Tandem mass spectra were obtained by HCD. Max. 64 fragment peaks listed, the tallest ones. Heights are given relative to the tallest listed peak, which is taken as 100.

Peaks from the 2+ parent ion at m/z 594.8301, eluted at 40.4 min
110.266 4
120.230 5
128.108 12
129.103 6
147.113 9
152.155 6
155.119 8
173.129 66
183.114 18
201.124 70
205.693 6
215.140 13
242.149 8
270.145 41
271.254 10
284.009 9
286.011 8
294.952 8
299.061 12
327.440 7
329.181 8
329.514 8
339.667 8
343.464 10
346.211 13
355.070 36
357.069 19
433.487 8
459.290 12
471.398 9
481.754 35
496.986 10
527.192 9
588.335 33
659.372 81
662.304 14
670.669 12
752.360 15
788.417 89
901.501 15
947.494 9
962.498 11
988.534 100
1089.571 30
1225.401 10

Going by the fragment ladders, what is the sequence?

For precursor m/z 594.8301 and charge 2+: neutral mass 1187.646 Da.

y ions: C-terminus first, starting mass water plus a proton (19.018):
y1 147.113: +128.095 = K
y3 346.211: +199.098 = a gap that fits A + Q (order open)
y4 459.290: +113.079 = L/I
y5 588.335: +129.045 = E
y6 659.372: +71.037 = A
y7 788.417: +129.045 = E
y8 901.501: +113.084 = L/I
y9 988.534: +87.033 = S
y10 1089.571: +101.037 = T
Last y ion to MH+: 99.08 = V

Putting the steps together: VTSLEAEL[199.098]K. This is not a full sequence. Each L may be isoleucine.

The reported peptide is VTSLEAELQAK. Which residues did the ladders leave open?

QA weighs 199.096, for the gap of 199.098.
Calculated mass 1187.640 Da; observed 1187.646 Da.

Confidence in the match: almost certain, 99%
Fragment annotation: 129.103 [y1-18] | 147.113 [y1] | 173.129 [a2] | 183.114 [b2-18] | 201.124 [b2] | 242.149 [internal-LQ] | 270.145 [b3-18] | 329.181 [y3-17] | 346.211 [y3] | 459.290 [y4] | 588.335 [y5] | 659.372 [y6] | 788.417 [y7] | 901.501 [y8] | 988.534 [y9] | 1089.571 [y10]